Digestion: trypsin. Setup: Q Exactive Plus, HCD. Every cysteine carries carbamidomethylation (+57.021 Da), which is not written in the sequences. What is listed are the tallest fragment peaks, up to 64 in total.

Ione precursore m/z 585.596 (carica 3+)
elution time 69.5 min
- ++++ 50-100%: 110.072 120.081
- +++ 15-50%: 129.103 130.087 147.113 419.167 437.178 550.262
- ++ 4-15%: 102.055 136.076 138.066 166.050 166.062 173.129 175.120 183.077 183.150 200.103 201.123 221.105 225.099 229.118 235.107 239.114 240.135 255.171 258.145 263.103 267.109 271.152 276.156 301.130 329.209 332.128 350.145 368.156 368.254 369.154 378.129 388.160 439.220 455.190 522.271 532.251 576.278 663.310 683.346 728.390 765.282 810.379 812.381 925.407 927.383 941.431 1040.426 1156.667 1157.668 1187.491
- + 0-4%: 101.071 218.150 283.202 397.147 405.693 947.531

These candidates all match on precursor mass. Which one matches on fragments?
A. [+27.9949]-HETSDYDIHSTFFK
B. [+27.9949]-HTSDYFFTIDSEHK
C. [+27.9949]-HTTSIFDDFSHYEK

C ([+27.9949]-HTTSIFDDFSHYEK). Compare the matched b and y ions: 2 for A, 3 for B and 14 for C.

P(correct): 85%
Peak labels: 102.06 = imm(E), 110.07 = imm(H), 120.08 = imm(F), 129.10 = y1-H2O, 130.09 = y1-NH3, 136.08 = imm(Y), 138.07 = a1, 147.11 = y1, 166.06 = b1, 173.13 = int(SI-CO), 201.12 = int(SI), 225.10 = int(SH), 235.11 = int(FS), 239.11 = a2, 258.15 = y2-H2O, 263.10 = int(FD), 267.11 = b2, 276.16 = y2, 301.13 = int(HY), 350.15 = b3-H2O, 368.16 = b3, 378.13 = int(FDD), 388.16 = int(SHY), 405.69 = y6++, 437.18 = b4-H2O, 439.22 = y3, 455.19 = b4, 550.26 = b5-H2O, 576.28 = y4, 663.31 = y5, 810.38 = y6, 925.41 = y7, 927.38 = b8-H2O, 1040.43 = y8, 1187.49 = y9